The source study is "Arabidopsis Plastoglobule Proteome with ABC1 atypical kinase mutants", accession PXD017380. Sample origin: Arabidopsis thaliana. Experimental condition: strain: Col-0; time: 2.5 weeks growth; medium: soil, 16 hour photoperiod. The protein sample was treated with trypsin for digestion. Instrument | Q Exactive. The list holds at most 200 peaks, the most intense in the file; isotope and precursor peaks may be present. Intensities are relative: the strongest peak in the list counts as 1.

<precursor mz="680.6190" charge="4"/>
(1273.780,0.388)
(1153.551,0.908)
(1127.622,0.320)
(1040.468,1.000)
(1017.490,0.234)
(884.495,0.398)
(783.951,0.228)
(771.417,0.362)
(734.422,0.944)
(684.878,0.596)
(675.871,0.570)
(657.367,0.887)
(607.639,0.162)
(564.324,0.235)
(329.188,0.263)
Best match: DGSGYKFLGDIVVQLDKLNPQVASR (prob. 0.90)
PTMs: none
Chemical formula: C121H195N33O38
Calculated monoisotopic mass: 2718.4341 Da
Share of listed intensity explained: 86%
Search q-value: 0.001
Observed mass: 2718.447 Da
Fragment assignments:
y6²⁺ 329.188
y6 657.367
y12-H2O²⁺ 675.871
y12²⁺ 684.878
y13²⁺ 734.422
y7 771.417
y14²⁺ 783.951
y8 884.495
b10 1040.468
y10 1127.622
b11 1153.551